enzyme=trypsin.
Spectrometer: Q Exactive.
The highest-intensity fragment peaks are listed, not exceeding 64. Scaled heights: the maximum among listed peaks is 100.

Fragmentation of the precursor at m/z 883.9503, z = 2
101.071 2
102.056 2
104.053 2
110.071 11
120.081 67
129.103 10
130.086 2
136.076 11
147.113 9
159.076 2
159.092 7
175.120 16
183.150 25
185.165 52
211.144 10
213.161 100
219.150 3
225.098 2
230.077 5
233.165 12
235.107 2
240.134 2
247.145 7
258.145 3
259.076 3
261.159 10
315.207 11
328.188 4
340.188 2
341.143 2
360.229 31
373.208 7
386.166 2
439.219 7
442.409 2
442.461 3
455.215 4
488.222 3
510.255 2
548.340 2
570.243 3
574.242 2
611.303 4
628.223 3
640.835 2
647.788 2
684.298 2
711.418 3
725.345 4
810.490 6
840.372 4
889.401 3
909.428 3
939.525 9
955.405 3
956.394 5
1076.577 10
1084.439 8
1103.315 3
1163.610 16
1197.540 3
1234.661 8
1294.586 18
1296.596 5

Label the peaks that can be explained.
102.056 is Imm-E, 110.071 is Imm-H, 120.081 is Imm-F, 129.103 is a2, 136.076 is Imm-Y, 175.120 is y1, 386.166 is b4, 711.418 is y5, 810.490 is y6, 939.525 is y7, 1076.577 is y8, 1163.610 is y9, 1234.661 is y10

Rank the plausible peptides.
* VGDNFASHEVYFLLR	very high

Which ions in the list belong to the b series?
b4.